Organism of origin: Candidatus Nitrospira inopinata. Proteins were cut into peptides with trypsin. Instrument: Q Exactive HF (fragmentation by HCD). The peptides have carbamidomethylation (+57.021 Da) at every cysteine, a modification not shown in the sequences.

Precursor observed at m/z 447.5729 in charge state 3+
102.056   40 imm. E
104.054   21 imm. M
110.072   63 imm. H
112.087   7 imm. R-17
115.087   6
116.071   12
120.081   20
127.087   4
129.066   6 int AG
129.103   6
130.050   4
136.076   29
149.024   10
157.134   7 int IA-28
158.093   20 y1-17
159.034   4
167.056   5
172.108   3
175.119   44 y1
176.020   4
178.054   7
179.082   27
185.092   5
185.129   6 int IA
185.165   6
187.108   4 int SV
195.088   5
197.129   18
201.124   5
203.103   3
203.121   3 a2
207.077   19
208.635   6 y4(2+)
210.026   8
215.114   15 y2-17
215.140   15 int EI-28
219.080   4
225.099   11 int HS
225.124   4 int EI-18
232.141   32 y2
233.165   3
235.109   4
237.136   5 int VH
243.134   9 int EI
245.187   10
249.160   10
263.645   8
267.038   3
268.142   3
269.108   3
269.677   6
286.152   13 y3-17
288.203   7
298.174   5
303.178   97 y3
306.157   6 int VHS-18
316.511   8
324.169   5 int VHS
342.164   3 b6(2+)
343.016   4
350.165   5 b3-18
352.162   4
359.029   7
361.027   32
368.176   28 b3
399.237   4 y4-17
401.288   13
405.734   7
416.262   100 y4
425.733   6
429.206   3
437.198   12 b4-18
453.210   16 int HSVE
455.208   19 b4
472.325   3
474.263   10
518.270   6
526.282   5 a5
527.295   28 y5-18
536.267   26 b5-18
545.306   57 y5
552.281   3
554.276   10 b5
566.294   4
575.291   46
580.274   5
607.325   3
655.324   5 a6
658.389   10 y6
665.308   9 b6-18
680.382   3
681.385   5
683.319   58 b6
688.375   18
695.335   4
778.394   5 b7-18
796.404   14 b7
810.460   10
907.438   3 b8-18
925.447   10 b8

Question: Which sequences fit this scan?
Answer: MVHSVEIEIAGR 99%

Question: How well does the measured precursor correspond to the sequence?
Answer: Calculated m/z: 447.5712; error: +3.8 ppm.

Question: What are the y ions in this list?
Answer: y1, y2, y3, y4, y5 and y6.

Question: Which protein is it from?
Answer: Polyribonucleotide nucleotidyltransferase (pnp, A0A0S4KMU0), residues 1 to 12.

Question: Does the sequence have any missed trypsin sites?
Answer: No missed sites.